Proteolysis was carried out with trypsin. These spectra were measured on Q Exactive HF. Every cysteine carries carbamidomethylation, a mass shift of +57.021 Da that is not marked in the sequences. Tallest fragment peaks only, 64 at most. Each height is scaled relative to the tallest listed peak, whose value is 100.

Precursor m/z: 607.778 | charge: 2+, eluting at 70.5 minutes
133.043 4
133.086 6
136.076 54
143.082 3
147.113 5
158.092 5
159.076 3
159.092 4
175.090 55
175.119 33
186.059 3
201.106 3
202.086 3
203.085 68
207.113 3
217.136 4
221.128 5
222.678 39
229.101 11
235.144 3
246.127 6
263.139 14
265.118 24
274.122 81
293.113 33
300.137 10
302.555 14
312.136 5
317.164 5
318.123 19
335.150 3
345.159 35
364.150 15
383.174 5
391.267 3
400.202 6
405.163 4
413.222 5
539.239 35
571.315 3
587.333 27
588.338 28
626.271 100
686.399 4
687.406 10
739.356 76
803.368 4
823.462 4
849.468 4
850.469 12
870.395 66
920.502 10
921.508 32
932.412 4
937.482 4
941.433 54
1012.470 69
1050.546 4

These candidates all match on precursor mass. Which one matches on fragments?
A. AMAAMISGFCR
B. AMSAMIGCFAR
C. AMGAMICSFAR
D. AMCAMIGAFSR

Choice A, AMAAMISGFCR. The counts of b and y ions that match are 11 for A, 3 for B, 3 for C and 3 for D.

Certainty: 99%
Identified fragments: 133.043 is imm(C(cam)), 143.082 is internal AA, 158.092 is y1-NH3, 175.090 is a2, 175.119 is y1, 203.085 is b2, 246.127 is a3, 274.122 is b3, 317.164 is a4, 318.123 is y2-NH3, 335.150 is y2, 345.159 is b4, 405.163 is internal MAAM, 539.239 is y4, 626.271 is y5, 739.356 is y6, 870.395 is y7, 941.433 is y8, 1012.470 is y9